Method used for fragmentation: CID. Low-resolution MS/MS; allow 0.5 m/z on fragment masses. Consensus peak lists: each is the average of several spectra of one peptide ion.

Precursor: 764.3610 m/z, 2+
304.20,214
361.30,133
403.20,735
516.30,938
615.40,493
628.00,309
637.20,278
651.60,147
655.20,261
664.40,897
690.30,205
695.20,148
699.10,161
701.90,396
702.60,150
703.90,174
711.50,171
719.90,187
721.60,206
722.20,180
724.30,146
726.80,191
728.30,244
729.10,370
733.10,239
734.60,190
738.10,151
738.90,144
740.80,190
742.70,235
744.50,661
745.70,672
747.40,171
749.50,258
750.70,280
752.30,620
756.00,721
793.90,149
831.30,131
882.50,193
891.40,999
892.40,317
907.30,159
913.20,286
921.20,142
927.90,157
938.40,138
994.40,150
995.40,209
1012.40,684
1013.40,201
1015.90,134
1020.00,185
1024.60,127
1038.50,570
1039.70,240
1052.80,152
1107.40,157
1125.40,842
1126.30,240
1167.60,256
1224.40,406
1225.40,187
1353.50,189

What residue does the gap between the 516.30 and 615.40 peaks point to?
The gap is 99.10, which matches valine (V), residue mass 99.07.

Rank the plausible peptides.
AEC(cam)EFFEVIVER
ID confidence: near certain, 99%

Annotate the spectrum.
891.40 is y7, 516.30 is y4, 664.40 is y10++, 1125.40 is b9, 403.20 is y3, 1012.40 is b8, 744.50 is y6, 1038.50 is y8, 615.40 is y5, 1224.40 is b10, 729.10 is y11++, 892.40 is y7 M+1, 913.20 is b7, 637.20 is b5, 1167.60 is y9, 1126.30 is b9 M+1, 1039.70 is y8 M+1, 304.20 is y2, 1013.40 is b8 M+1, 1353.50 is b11, 1225.40 is b10 M+1, 1107.40 is b9-H2O, 994.40 is b8-H2O

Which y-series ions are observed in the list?
y2, y3, y4, y5, y6, y7, y8, y9, y10 and y11.

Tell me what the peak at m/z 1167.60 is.
It is y9 at m/z 1167.60: the last 9 residues (EFFEVIVER), charge 1+.

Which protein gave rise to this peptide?
Diphosphoinositol polyphosphate phosphohydrolase aps1 (aps1, Q09790), residues 154 to 165.